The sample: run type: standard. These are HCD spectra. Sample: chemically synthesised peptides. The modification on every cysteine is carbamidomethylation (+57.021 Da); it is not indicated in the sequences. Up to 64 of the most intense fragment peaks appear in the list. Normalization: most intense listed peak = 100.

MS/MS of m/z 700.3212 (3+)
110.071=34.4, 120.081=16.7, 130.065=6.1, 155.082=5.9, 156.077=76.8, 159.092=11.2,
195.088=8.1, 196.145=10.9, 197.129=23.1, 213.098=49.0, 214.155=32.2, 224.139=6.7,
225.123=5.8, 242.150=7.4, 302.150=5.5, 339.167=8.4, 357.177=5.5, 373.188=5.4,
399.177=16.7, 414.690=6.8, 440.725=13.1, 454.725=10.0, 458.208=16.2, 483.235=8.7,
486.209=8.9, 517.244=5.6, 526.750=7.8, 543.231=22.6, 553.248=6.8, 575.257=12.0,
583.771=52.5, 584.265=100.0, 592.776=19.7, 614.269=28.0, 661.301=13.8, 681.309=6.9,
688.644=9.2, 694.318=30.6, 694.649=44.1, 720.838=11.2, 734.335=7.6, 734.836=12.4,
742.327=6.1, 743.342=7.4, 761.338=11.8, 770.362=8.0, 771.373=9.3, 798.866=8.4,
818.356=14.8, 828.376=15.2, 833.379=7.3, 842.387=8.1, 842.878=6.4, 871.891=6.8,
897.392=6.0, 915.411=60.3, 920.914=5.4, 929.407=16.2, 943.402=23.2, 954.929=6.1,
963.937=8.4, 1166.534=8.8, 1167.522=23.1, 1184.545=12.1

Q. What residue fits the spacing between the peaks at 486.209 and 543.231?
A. For a gap of 57.022, the match is glycine (G), with residue mass 57.021.

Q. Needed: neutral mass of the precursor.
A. The expression (m/z − 1.00728) × 3 evaluates to 2097.942 Da.

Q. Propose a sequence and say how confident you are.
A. QLDFQRHGSDPGFAGSWGH, very strong, 99%

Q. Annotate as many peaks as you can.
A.
ion	m/z
H immonium	110.071
F immonium	120.081
internal PG	155.082
y1	156.077
W immonium	159.092
y2-H2O	195.088
y2	213.098
a2	214.155
b2-H2O	224.139
b2-NH3	225.123
b2	242.150
internal PGF	302.150
b3-H2O	339.167
b3	357.177
internal PGFA	373.188
y3	399.177
b7-NH3^2	454.725
y9^2	458.208
b8-NH3^2	483.235
y4	486.209
internal PGFAGS	517.244
b9-NH3^2	526.750
y5	543.231
b10-H2O^2	583.771
b10-NH3^2	584.265
b10^2	592.776
y6	614.269
b12-NH3^2	661.301
prec-H2O^3	694.318
prec-NH3^3	694.649
y14^2	734.335
b13-NH3^2	734.836
b13^2	743.342
y7	761.338
b6-NH3	771.373
b15-NH3^2	798.866
y8	818.356
b16-NH3^2	842.387
y16^2	871.891
y9-H2O	897.392
y9	915.411
y17^2	929.407
b18-NH3^2	963.937
b10-H2O	1166.534
b10-NH3	1167.522
b10	1184.545

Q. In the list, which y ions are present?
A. y1, y2, y3, y4, y5, y6, y7, y8, y9, y14, y16 and y17.

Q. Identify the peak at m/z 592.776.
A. The peak at m/z 592.776 is the ion b10^2, which here means the first 10 residues (QLDFQRHGSD), charge 2+.